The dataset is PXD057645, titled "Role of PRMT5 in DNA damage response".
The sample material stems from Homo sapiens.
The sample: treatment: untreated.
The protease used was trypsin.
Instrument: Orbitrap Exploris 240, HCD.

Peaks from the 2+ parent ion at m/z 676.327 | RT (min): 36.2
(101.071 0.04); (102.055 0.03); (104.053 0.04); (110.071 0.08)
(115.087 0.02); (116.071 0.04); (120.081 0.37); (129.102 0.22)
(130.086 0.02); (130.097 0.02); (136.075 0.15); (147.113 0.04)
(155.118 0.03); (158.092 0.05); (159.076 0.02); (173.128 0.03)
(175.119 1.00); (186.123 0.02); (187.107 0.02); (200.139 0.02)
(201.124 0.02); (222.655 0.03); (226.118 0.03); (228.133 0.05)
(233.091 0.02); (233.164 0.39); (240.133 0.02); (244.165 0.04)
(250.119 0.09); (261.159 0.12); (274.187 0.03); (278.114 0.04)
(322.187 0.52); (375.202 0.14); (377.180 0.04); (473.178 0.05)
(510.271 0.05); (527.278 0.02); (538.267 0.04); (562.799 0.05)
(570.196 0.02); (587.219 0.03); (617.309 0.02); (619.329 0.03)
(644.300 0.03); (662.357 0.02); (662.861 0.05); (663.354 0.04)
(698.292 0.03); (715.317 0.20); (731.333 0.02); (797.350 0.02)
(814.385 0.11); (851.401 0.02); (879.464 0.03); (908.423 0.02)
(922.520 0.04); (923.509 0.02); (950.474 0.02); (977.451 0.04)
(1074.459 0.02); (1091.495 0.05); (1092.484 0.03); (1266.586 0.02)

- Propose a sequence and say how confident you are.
  - FINYVKNC[+47.9847]FR, 0.90

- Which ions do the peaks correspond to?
  y1 175.119; y2 322.187; a2 233.164; imm. F 120.081; y5 715.317; imm. Y 136.075; b3 375.202; b2 261.159; y6 814.385; internal-NY-CO 250.119; y1-NH3 158.092; a4 510.271; internal-IN 228.133; y8 1091.495; y3 473.178; b4 538.267; internal-NY 278.114; y7 977.451; internal-NYV 377.180; b7 879.464; y4 587.219; b5-H2O 619.329; y5-NH3 698.292; internal-IN-CO 200.139; y6-NH3 797.350; y4-NH3 570.196; y8-NH3 1074.459

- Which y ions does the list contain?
  y1, y2, y3, y4, y5, y6, y7 and y8.